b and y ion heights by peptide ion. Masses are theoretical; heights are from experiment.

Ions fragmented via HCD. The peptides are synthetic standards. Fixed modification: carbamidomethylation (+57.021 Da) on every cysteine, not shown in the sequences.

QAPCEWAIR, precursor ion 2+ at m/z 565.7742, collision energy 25
175.1190;4% "y1"
200.1030;10% "b2"
288.2030;2% "y2"
297.1557;1% "b3"
359.2401;6% "y3"
417.7000;1% "y6++"
466.2263;100% "y7++"
501.7449;3% "y8++"
545.3195;8% "y4"
674.3621;6% "y5"
834.3927;6% "y6"
931.4454;43% "y7"
1002.4825;1% "y8"

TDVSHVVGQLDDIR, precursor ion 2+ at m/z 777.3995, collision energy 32
175.1190;13% "y1"
217.0819;11% "b2"
288.2030;86% "y2"
316.1503;6% "b3"
403.1823;4% "b4"
403.2299;13% "y3"
518.2569;3% "y4"
540.2413;39% "b5"
576.3120;17% "y10++"
619.8280;10% "y11++"
631.3409;7% "y5"
639.3097;44% "b6"
669.3622;6% "y12++"
738.3781;12% "b7"
759.3995;8% "y6"
816.4210;63% "y7"
915.4894;100% "y8"
1014.5579;52% "y9"
1151.6167;17% "y10"
1238.6488;11% "y11"
1266.5961;10% "b12"

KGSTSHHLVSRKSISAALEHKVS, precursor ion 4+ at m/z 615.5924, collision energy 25
106.0499;56% "y1"
205.1183;13% "y2"
333.2133;28% "y3"
368.1803;29% "b7++"
392.2216;11% "y7++"
424.7223;30% "b8++"
470.2722;15% "y4"
559.6445;28% "b16+++"
583.3236;45% "b17+++"
598.2944;52% "b6"
599.3148;39% "y5"
621.0182;38% "b18+++"
621.3584;84% "y17+++"
664.0325;53% "b19+++"
709.7188;97% "b20+++"
752.4171;43% "b21+++"
777.7558;100% "y22+++"
806.4625;28% "y15++"
863.0045;29% "y16++"
995.5450;24% "b19++"

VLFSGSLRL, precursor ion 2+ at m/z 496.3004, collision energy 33
132.1019;1% "y1"
213.1598;29% "b2"
288.2030;1% "y2"
316.6899;1% "y6++"
360.2282;2% "b3"
390.2242;2% "y7++"
401.2871;1% "y3"
430.7531;1% "b8++"
447.2602;1% "b4"
488.3191;3% "y4"
545.3406;22% "y5"
632.3726;53% "y6"
779.4410;100% "y7"
892.5251;10% "y8"

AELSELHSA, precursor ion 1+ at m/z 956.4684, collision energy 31
201.0870;17% "b2"
314.1459;100% "y3"
401.2031;14% "b4"
427.2299;20% "y4"
530.2457;30% "b5"
556.2725;13% "y5"
643.3297;17% "b6"
780.3887;42% "b7"
867.4207;24% "b8"

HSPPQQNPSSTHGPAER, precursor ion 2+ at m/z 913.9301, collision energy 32
175.1190;2% "y1"
225.0982;6% "b2"
472.2514;1% "y4"
529.2729;3% "y5"
666.3318;1% "y6"
675.3209;1% "b6"
753.3582;7% "y14++"
767.3795;1% "y7"
789.3638;1% "b7"
801.8846;100% "y15++"
845.4006;7% "y16++"
854.4115;1% "y8"
1038.4963;9% "y10"
1152.5392;3% "y11"
1280.5978;2% "y12"
1408.6564;1% "y13"
1505.7091;4% "y14"
1602.7620;6% "y15"

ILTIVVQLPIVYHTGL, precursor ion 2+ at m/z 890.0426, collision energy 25
227.1754;10% "b2"
328.2231;22% "b3"
427.2299;12% "y4"
441.3072;11% "b4"
540.3755;20% "b5"
590.2933;15% "y5"
639.4440;11% "b6"
689.3617;8% "y6"
767.5026;13% "b7"
802.4457;3% "y7"
880.5866;11% "b8"
899.4985;100% "y8"
1012.5826;25% "y9"
1140.6411;19% "y10"
1239.7096;34% "y11"
1338.7780;20% "y12"
1451.8621;3% "y13"
1552.9098;2% "y14"

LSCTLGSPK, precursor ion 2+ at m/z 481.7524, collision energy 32
147.1128;23% "y1"
201.1234;47% "b2"
244.1656;45% "y2"
251.1552;7% "y5++"
331.1976;15% "y3"
381.6944;28% "y7++"
388.2191;33% "y4"
425.2104;13% "y8++"
462.2017;4% "b4"
501.3031;34% "y5"
602.3508;61% "y6"
762.3815;88% "y7"
849.4135;100% "y8"

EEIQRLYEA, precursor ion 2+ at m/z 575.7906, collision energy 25
219.0975;45% "y2"
259.0925;67% "b2"
326.1767;16% "y5++"
328.6718;2% "b5++"
372.1765;8% "b3"
382.1609;31% "y3"
385.2138;7% "b6++"
390.2060;2% "y6++"
446.7480;20% "y7++"
466.7455;13% "b7++"
495.2449;4% "y4"
500.2351;2% "b4"
531.2667;29% "b8++"
651.3461;52% "y5"
656.3362;20% "b5"
769.4203;57% "b6"
779.4046;87% "y6"
892.4887;86% "y7"
932.4836;100% "b7"
1021.5313;5% "y8"
1061.5262;11% "b8"

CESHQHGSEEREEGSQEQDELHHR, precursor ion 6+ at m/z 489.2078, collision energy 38
175.1190;65% "y1"
225.1220;31% "y3++"
281.6641;15% "y4++"
290.0805;12% "b2"
312.1779;100% "y2"
346.1854;11% "y5++"
390.1481;3% "b6++"
403.6988;34% "y6++"
449.2368;73% "y3"
467.7281;7% "y7++"
514.1714;8% "b4"
532.2494;11% "y8++"
532.5428;8% "b13+++"
551.5500;5% "b14+++"
562.3209;28% "y4"
580.5607;5% "b15+++"
642.2300;7% "b5"
691.3634;14% "y5"
798.3106;4% "b13++"
806.3904;19% "y6"
826.8214;8% "b14++"
870.3373;5% "b15++"

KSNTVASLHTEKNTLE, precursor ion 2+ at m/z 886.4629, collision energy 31
148.0604;8% "y1"
261.1445;23% "y2"
330.1772;14% "b3"
431.2249;15% "b4"
530.2933;29% "b5"
584.8015;16% "b11++"
601.3304;23% "b6"
604.3301;31% "y5"
648.8489;24% "b12++"
688.3624;15% "b7"
705.8704;46% "b13++"
756.3943;69% "b14++"
801.4465;25% "b8"
812.9363;100% "b15++"
822.4154;25% "y15++"
834.4203;39% "y7"
938.5054;31% "b9"
971.4792;53% "y8"
1084.5634;14% "y9"
1168.5957;18% "b11"
1171.5953;32% "y10"
1242.6324;46% "y11"
1296.6907;23% "b12"
1341.7009;16% "y12"

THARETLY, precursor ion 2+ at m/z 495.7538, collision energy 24
182.0812;32% "y1"
239.1139;52% "b2"
295.1652;11% "y2"
310.1510;5% "b3"
348.6748;30% "b6++"
396.2129;24% "y3"
405.2169;92% "b7++"
445.2299;58% "y7++"
466.2521;1% "b4"
595.2947;1% "b5"
681.3566;9% "y5"
696.3423;20% "b6"
752.3937;100% "y6"
809.4265;46% "b7"
889.4526;2% "y7"